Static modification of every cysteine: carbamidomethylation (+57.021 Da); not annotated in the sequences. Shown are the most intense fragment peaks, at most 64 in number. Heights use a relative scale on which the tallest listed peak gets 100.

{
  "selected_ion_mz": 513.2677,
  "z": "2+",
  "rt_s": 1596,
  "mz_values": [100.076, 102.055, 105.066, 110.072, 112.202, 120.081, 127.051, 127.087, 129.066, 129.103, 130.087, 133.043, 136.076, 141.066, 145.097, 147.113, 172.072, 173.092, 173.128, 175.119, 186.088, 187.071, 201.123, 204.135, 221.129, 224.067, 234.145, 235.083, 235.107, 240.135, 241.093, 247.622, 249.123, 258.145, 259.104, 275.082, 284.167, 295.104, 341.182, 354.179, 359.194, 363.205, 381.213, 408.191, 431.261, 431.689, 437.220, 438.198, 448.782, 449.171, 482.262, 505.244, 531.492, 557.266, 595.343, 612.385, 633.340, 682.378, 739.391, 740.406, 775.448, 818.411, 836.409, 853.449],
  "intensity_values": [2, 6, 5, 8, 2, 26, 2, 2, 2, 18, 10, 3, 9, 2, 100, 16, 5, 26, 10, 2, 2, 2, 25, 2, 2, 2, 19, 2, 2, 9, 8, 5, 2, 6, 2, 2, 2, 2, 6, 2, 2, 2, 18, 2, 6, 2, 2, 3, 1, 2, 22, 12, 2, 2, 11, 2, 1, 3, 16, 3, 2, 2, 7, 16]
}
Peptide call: TANGSLTFSK (0.99)
Elemental formula: C44H72N12O16
Theoretical neutral mass: 1024.5189 Da
Source protein: Chemotaxis protein CheW (cheW-1, S6A3I6)
Protein positions: 354-363
Interpreted peaks: 147.113 is y1, 234.145 is y2, 381.213 is y3, 482.262 is y4, 595.343 is y5, 682.378 is y6, 853.449 is y8, 173.092 is b2, 129.103 is y1-H2O, 130.087 is y1-NH3, 363.205 is y3-H2O, 836.409 is y8-NH3, 145.097 is a2, 172.072 is internal NG, 173.128 is internal SL-CO, 186.088 is internal AN, 201.123 is internal SL, 221.129 is internal TF-CO, 235.107 is internal FS, 240.135 is internal GSL-H2O, 241.093 is internal NGS-H2O, 249.123 is internal TF, 258.145 is internal GSL, 259.104 is internal NGS, 359.194 is internal GSLT, 120.081 is imm. F

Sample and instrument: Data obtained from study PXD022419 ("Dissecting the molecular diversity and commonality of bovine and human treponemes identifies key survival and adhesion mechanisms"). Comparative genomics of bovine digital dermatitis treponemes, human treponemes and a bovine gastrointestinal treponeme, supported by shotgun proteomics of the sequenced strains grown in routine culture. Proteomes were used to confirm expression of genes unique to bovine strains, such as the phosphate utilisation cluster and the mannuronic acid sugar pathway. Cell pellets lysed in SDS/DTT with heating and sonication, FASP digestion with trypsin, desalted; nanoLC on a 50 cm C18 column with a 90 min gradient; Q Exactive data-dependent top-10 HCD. The sample: organism: Treponema pedis; material: cell pellet. Cleaved with trypsin. Measured on Q Exactive.